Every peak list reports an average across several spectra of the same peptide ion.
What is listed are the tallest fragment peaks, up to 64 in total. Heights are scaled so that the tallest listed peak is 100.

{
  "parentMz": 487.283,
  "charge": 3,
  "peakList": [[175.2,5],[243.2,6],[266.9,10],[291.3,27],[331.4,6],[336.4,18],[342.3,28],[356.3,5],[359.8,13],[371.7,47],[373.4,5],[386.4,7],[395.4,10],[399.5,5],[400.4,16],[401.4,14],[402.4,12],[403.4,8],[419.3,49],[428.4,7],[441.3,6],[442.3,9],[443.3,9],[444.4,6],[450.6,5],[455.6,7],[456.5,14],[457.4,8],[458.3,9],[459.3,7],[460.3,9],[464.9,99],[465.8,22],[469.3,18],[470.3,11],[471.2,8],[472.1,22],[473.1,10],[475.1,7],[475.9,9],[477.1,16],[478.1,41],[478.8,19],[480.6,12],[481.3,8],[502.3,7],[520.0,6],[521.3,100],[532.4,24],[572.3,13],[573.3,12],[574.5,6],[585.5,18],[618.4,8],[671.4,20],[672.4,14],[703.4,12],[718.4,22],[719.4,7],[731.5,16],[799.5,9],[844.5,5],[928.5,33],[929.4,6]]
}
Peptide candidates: {"(itraq4)-EVAQVAGELQK(itraq4)": "high"}
Formula: C58[13C]6H110N16[15N]2O20
Calculated mass: 1458.8286 Da
Bonds covered: 8 of 10
Taxon: Arabidopsis thaliana
Marked peaks: b9++ at 521.3, b8++ at 464.9, y2 at 419.3, b6++ at 371.7, b8 at 928.5, y1 at 291.3, y3 at 532.4, y5 at 718.4, b5 at 671.4, b5++ at 336.4, b10++ at 585.5, b7++ at 400.4, y5++ at 359.8, b4 at 572.3, y6++ at 395.4, y3++ at 266.9, b7 at 799.5, precursor-H2O+++ at 481.3, y6-H2O++ at 386.4, y5 13C at 719.4, b8 13C at 929.4, y4++ at 331.4, b2 at 373.4

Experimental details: The analysed material came from Arabidopsis thaliana. Fragmentation by CID. Fragments were measured at unit resolution, so match them within 0.5 m/z.